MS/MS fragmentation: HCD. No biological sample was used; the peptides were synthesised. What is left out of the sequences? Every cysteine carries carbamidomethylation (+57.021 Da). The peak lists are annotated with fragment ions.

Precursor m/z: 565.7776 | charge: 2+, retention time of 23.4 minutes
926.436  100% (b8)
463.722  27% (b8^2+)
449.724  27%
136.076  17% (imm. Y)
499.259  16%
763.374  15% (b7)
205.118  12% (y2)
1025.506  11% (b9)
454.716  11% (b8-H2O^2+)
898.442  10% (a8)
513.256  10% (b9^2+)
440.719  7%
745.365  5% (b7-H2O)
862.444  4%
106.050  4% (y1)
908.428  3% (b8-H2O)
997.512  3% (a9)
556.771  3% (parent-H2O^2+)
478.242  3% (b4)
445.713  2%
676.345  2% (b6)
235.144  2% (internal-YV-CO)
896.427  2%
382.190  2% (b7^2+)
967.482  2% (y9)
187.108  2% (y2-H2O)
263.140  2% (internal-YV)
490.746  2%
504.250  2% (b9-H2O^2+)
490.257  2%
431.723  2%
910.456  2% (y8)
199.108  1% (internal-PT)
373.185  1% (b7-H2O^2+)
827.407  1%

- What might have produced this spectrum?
  1. YGTRPTSYVS (confidence 99%)

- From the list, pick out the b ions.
  b4, b6, b7, b8 and b9.

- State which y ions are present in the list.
  y1, y2, y8 and y9.

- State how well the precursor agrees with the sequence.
  From the calculated m/z, 565.7775, an error of +0.2 ppm follows.

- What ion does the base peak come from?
  Identity of m/z 926.436: b8 - the first 8 residues (YGTRPTSY), charge 1+.